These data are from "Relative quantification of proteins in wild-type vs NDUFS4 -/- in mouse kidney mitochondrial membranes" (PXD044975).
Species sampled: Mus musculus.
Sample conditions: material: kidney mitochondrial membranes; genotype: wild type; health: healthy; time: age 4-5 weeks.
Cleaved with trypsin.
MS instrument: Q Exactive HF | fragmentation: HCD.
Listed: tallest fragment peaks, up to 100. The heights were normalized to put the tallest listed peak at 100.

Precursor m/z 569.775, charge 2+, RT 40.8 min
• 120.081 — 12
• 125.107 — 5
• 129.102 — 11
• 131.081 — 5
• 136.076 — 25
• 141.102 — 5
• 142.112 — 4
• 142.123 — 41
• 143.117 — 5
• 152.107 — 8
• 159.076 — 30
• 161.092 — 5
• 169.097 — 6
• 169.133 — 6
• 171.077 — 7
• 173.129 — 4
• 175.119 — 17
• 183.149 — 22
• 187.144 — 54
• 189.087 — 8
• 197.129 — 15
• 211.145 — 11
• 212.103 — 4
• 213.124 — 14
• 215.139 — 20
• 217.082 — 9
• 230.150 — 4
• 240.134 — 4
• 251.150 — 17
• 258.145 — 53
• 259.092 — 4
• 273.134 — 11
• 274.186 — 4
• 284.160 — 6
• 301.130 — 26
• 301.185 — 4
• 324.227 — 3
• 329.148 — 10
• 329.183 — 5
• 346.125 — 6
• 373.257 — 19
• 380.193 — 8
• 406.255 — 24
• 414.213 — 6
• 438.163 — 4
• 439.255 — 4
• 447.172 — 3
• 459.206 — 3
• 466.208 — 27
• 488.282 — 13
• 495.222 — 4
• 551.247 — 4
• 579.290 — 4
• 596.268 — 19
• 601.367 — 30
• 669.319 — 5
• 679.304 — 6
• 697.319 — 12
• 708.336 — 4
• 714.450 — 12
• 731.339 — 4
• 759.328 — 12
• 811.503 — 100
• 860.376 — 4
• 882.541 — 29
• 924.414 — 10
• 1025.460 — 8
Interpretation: ITSEELHYF
Probability: 0.90
Mods: none
Share of listed intensity explained: 25%
Bonds covered: 6 of 8
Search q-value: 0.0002
Source protein: Cytochrome b-c1 complex subunit 2, mitochondrial (Uqcrc2, Q9DB77)
Location: 200-208
Cleavage: one end was not made by the enzyme
Matched peaks: immonium F = 120.081, immonium Y = 136.076, a2 = 187.144, b2-H2O = 197.129, b2 = 215.139, b3-H2O = 284.160, y2 = 329.148, internal-SEE = 346.125, internal-ELH = 380.193, internal-LHY = 414.213, internal-TSEE = 447.172, internal-SEEL = 459.206, y3 = 466.208, y4 = 579.290, y5 = 708.336, y7 = 924.414, y8 = 1025.460